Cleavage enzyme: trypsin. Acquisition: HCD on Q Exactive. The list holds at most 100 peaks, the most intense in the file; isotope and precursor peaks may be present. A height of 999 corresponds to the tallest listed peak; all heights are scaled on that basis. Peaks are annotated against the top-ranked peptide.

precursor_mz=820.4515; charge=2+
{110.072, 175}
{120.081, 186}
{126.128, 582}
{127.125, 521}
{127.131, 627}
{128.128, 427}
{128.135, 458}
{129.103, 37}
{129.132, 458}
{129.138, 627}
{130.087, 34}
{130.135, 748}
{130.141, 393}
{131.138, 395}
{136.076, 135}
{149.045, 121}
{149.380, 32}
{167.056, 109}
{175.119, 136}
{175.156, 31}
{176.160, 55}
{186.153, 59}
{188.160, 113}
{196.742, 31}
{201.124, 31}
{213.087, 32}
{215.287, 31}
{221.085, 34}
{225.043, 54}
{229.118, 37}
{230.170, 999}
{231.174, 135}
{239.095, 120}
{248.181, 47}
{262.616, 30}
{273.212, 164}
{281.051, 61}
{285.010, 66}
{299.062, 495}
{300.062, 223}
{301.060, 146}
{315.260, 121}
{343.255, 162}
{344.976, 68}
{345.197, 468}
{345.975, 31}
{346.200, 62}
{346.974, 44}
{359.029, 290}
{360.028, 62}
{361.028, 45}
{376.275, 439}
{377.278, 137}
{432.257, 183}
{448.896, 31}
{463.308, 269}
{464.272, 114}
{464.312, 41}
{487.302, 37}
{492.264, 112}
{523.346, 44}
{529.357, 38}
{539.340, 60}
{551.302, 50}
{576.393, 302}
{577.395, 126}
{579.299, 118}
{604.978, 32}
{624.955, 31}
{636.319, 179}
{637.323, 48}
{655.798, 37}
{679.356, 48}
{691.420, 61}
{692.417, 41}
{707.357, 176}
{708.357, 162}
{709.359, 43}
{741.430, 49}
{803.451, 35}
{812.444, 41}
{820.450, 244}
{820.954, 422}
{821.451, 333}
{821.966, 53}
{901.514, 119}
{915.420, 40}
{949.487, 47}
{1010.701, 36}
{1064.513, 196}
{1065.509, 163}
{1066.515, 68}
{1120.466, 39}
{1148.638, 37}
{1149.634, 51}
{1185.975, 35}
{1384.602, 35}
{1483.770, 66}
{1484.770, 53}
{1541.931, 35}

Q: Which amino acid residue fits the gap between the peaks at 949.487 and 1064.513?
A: The spacing of 115.026 matches aspartate (D), whose residue mass is 115.027.

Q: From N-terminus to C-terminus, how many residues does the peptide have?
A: Peptide length = 11 residues.

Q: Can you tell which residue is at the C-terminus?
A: Lysine, i.e. K.

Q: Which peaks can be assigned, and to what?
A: 376.275 (y1 +K[TMT6plex]) | 463.308 (y2 +S) | 576.393 (y3 +I) | 691.420 (y4 +D) | 1148.638 (y9) | 345.197 (b1 +[TMT6plex]-D) | 492.264 (b2 +F) | 579.299 (b3 +S) | 636.319 (b4 +G) | 707.357 (b5 +A) | 949.487 (b7 +LE) | 1064.513 (b8 +D) | 464.272 (a2) | 551.302 (a3) | 820.450 (parent(2+)) | 120.081 (imm F) | 230.170 (whole tag) | 126.128 (tag reporter) | 127.125 (tag reporter) | 127.131 (tag reporter) | 128.128 (tag reporter) | 128.135 (tag reporter) | 129.132 (tag reporter) | 129.138 (tag reporter) | 130.135 (tag reporter) | 130.141 (tag reporter) | 131.138 (tag reporter) | 231.174 (whole tag+i) | 346.200 (b1+i) | 377.278 (y1+i) | 464.312 (y2+i) | 577.395 (y3+i) | 637.323 (b4+i) | 692.417 (y4+i) | 708.357 (b5+i) | 709.359 (b5+2i) | 820.954 (parent(2+)+i) | 821.451 (parent(2+)+2i) | 1065.509 (b8+i) | 1066.515 (b8+2i) | 1149.634 (y9+i)

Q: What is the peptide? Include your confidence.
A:
1) [TMT6plex]-DFSGALEDISK[TMT6plex]	firm